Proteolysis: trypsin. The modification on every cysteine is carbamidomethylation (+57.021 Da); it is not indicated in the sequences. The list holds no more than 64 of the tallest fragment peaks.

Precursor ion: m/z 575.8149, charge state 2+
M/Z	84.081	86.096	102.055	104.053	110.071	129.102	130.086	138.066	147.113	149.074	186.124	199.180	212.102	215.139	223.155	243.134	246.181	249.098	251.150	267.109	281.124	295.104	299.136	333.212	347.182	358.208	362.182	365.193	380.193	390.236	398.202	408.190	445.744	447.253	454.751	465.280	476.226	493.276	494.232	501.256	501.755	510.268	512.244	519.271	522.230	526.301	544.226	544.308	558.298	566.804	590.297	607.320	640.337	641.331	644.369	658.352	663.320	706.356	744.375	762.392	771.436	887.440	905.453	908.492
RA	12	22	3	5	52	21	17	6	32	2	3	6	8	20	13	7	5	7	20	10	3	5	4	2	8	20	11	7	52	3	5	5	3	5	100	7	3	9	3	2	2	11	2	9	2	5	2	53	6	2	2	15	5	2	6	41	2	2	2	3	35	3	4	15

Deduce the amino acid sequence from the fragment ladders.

The precursor at m/z 575.8149, charge 2+, has a neutral mass of 1149.615 Da.

y-ion series, C-terminus onward, starting at 19.018 (water plus a proton):
y1 147.113: +128.095 = K
y2 246.181: +99.068 = V
y3 333.212: +87.031 = S
y4 390.236: +57.024 = G
y5 447.253: +57.017 = G
y6 544.308: +97.055 = P
y7 658.352: +114.044 = N
y8 771.436: +113.084 = L/I
y9 908.492: +137.056 = H
Spacing between the final y ion and MH+: 242.13 = possibly E + L/I, or K + N (order not shown)

b series read N-terminus first; origin at a proton (1.007):
b2 243.134: +242.127 = possibly E + L/I, or K + N (order not shown)
b3 380.193: +137.059 = H
b4 493.276: +113.083 = L/I
b5 607.320: +114.044 = N
b ion 905.453: +298.133 = a gap of unknown composition
Last b ion to MH+ minus water: 227.16 = possibly K + V (order not shown)

The steps fix {242.127}HLNPGGSVK, where a mass stands for residues that they leave open. Any L could be I.

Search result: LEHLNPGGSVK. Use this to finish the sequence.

242.127 Da is LE, whose residues add up to 242.127.
Its calculated mass is 1149.614 Da, and the precursor gives 1149.615.

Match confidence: 99%
Fragment annotation: 84.08 imm(K-NH3) | 86.10 imm(L/I) | 102.06 imm(E) | 110.07 imm(H) | 129.10 y1-H2O | 130.09 y1-NH3 | 147.11 y1 | 212.10 int(NP) | 215.14 a2 | 223.16 int(HL-CO) | 243.13 b2 | 246.18 y2 | 249.10 int(EH-H2O) | 251.15 int(HL) | 267.11 int(EH) | 299.14 int(PGGS) | 333.21 y3 | 362.18 b3-H2O | 365.19 int(HLN) | 380.19 b3 | 390.24 y4 | 398.20 int(PGGSV) | 445.74 y9-H2O²⁺ | 447.25 y5 | 454.75 y9²⁺ | 465.28 a4 | 493.28 b4 | 494.23 int(EHLN) | 510.27 y10-H2O²⁺ | 519.27 y10²⁺ | 526.30 y6-H2O | 544.31 y6 | 566.80 precursor-H2O²⁺ | 590.30 b5-NH3 | 607.32 b5 | 640.34 y7-H2O | 641.33 y7-NH3 | 658.35 y7 | 771.44 y8 | 887.44 b9-H2O | 905.45 b9 | 908.49 y9